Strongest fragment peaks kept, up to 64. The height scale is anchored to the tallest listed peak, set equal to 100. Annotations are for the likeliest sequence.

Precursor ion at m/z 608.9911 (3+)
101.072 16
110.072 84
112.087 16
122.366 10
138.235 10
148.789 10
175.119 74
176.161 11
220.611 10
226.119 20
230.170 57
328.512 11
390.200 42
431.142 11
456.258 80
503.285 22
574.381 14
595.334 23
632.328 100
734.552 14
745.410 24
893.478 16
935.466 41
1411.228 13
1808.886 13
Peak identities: 175.119 y1+; 456.258 y4+; 390.200 b1+; 503.285 b2+; 632.328 b3+; 745.410 b4+; 595.334 y5-NH3+; 935.466 y8-NH3+; 226.119 int QP; 101.072 imm Q; 112.087 imm R-NH3; 230.170 tag ion
First choice: (+229.16)-C(+57.02)LELQPQDRPPSR
Match confidence: 99%
Mods: a TMT 6/10/11-plex tag on the N-terminus and carbamidomethylation on C1 | Elemental formula: C74[13C]4H130N23[15N]O24S | Monoisotopic mass: 1823.9515 Da | Precursor mass error: -0.0 ppm | Intensity explained: 69% | Backbone bonds with an ion: 6 of 12 | Protein: Mitogen-activated protein kinase kinase kinase 1 (MAP3K1, Q13233)

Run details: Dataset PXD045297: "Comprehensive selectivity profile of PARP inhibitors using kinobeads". Sample from Homo sapiens. Digestion of the proteins employed trypsin.